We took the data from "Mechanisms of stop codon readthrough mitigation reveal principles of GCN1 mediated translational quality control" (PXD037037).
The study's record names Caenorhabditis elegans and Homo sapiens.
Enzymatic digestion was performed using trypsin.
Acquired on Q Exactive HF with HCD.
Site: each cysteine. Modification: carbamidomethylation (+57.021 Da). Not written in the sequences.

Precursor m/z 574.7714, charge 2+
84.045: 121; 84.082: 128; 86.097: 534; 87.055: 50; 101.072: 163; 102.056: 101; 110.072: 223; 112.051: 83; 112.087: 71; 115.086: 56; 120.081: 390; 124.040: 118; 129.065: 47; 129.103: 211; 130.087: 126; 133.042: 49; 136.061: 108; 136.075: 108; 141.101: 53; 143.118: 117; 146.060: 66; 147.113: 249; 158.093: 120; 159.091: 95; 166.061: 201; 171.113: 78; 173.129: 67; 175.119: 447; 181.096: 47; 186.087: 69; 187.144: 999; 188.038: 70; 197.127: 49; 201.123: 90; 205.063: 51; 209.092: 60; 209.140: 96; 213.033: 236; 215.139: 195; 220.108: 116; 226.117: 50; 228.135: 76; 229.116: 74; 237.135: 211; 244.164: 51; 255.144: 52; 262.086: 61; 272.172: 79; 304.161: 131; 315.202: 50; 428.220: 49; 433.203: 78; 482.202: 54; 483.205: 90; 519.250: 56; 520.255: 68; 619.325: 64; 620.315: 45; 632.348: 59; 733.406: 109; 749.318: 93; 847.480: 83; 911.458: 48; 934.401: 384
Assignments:
175.119 y(1) +R
304.161 y(2) +E
433.203 y(3) +E
749.318 y(5) +NW[Oxidation]
934.401 y(7) +GQ
215.139 b(2) +TL
158.093 y(1)-NH3
197.127 b(2)-H2O
187.144 a(2)
244.164 a(3)
84.045 imm(E-H2O)
86.097 imm(L/I)
87.055 imm(N)
101.072 imm(Q)
102.056 imm(E)
112.087 imm(R-NH3)
159.091 imm(W)
Hits:
#1 TLGQNW[Oxidation]EER - 75%
Precursor neutral mass: 1147.528 Da